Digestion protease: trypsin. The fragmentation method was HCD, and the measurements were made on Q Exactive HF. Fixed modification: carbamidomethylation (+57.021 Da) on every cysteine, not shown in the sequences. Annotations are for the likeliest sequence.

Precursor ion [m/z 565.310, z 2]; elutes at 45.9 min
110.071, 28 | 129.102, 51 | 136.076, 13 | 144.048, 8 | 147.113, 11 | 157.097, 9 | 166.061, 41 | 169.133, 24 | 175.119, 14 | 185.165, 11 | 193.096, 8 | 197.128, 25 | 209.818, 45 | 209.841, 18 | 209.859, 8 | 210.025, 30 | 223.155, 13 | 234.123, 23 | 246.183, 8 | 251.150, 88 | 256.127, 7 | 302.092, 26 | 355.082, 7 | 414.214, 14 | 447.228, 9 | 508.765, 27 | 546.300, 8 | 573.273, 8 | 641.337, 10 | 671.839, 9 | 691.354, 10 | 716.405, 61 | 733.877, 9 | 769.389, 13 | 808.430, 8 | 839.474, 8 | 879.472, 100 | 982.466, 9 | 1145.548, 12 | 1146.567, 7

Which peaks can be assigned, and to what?
* 175.119 = y1
* 447.228 = y4
* 546.300 = y5
* 716.405 = y7
* 879.472 = y8
* 508.765 = y9(2+)
* 251.150 = b2
* 414.214 = b3
* 223.155 = a2
* 129.102 = int(VG-CO)
* 157.097 = int(VG)
* 110.071 = H immonium
* 136.076 = Y immonium

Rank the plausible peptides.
{"IHYGIVGTNR": "confident, 99%"}